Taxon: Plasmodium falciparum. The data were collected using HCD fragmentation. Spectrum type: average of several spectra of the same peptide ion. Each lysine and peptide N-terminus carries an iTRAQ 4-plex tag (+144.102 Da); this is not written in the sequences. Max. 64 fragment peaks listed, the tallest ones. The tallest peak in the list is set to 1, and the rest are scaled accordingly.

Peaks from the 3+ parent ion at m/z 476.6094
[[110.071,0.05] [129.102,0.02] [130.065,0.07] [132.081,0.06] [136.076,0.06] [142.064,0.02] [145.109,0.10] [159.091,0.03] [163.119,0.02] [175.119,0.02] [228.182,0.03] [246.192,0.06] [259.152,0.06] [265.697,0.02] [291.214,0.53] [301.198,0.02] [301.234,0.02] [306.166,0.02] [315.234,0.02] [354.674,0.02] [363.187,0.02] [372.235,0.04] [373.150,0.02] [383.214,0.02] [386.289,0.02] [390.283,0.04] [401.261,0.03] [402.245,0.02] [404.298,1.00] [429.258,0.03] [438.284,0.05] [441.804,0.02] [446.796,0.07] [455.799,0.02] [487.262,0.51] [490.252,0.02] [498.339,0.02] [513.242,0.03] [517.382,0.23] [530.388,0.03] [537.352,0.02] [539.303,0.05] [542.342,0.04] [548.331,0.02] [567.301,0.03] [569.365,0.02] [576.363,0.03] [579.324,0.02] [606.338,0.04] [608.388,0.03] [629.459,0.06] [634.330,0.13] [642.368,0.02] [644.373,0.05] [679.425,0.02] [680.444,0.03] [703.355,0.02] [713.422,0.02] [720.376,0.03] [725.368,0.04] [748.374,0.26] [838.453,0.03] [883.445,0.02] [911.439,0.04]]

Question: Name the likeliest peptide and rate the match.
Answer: NLDFNYILK
Estimated probability: 0.99

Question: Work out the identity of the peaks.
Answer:
y2 404.298
y1 291.214
b3 487.262
b5 748.374
y3 517.382
b4 634.330
whole tag 145.109
imm. Y 136.076
b1 259.152
b2 372.235
b6 911.439
a4 606.338
a5 720.376
y4 680.444
y2-H2O 386.289
a6 883.445

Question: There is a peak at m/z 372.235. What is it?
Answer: The signal at m/z 372.235 corresponds to b2, namely the first 2 residues (NL), charge 1+.

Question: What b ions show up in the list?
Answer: b1, b2, b3, b4, b5 and b6.

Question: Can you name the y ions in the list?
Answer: y1, y2, y3 and y4.